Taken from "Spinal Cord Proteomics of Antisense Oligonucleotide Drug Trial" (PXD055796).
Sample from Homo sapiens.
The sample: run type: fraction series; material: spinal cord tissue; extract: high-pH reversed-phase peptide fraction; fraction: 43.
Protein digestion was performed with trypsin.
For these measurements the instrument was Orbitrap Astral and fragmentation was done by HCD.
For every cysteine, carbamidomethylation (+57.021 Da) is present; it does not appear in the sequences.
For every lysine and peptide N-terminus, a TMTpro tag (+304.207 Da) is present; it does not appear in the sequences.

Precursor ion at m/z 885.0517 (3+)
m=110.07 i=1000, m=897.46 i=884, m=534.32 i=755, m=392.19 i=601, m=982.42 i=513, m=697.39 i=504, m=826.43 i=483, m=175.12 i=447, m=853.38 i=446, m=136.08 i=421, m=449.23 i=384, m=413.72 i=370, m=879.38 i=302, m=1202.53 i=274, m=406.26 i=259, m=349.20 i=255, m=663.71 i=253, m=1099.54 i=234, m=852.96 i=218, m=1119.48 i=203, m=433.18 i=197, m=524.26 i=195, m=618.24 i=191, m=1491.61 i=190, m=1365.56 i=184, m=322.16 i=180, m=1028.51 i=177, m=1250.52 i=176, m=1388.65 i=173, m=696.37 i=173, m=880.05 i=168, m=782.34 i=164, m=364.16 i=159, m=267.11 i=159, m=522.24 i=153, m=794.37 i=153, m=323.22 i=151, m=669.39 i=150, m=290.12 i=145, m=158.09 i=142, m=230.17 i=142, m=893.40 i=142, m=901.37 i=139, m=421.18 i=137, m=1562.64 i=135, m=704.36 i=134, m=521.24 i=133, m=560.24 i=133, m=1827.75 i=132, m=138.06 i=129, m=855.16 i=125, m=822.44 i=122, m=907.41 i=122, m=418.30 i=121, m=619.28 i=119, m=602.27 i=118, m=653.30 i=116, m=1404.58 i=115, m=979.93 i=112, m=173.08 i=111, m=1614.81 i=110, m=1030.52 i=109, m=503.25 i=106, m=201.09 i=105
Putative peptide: TQYEAMASSNM[+15.9949]HEAEEWYR
Assignment confidence: fairly high, 85%
Lower-ranked matches: none
Elemental formula: C107[13C]7H166N28[15N]2O39S2 | Calculated monoisotopic mass: 2652.1545 Da | Mass error: -8.0 ppm | Intensity explained: 53% | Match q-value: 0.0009
Peak annotations: immonium H 110.07, immonium Y 136.08, y1-NH3+ 158.09, y1+ 175.12, internal-EA 201.09, internal-HE 267.11, internal-MAS 290.12, b1+ 406.26, y3+ 524.26, b2+ 534.32, y8++ 560.24, y4+ 653.30, a3+ 669.39, b3+ 697.39, y5+ 782.34, b4+ 826.43, y6+ 853.38, p-NH3+++ 879.38, b5+ 897.46, y7+ 982.42, b6+ 1028.51, b7+ 1099.54, y8+ 1119.48, y15+ 1827.75